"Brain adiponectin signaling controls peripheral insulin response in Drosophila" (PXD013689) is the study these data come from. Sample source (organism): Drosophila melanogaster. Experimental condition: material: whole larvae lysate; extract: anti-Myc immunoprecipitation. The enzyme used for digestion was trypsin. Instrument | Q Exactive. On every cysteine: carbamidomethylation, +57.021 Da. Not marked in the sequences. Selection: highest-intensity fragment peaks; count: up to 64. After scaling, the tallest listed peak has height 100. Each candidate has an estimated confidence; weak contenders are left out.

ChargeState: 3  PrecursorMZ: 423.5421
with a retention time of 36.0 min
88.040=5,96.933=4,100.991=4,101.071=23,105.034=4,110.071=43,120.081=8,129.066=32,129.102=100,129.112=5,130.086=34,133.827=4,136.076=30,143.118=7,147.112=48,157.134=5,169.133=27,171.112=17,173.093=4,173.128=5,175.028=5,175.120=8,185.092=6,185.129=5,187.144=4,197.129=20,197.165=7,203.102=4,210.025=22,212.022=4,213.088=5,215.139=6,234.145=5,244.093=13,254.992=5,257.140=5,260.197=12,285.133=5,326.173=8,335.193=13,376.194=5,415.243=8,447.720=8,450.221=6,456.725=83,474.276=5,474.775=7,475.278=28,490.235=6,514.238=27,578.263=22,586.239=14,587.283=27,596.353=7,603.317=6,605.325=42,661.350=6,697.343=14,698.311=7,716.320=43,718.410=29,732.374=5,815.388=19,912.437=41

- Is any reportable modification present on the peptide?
  No, nothing to report.

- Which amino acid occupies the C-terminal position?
  K, lysine.

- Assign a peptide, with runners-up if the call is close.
  IGADPVEHDTSK, probability 0.99

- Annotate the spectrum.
  imm(D) 88.04, GA-CO internal 101.07, imm(H) 110.07, GA internal 129.07, y1-H2O+ 129.10, y1-NH3+ 130.09, a2+ 143.12, y1+ 147.11, PV-CO internal 169.13, b2+ 171.11, DP-CO internal 185.09, PV internal 197.13, DP internal 213.09, y2+ 234.15, GAD internal 244.09, y5-H2O++ 285.13, PVE internal 326.17, y3+ 335.19, y8-H2O++ 447.72, y4+ 450.22, y8++ 456.73, y9++ 514.24, y11++ 578.26, y5+ 587.28, y6-H2O+ 698.31, y6+ 716.32, y7+ 815.39, y8+ 912.44

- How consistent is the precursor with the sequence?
  m/z calculated: 423.5421. Resulting error: 0.0 ppm.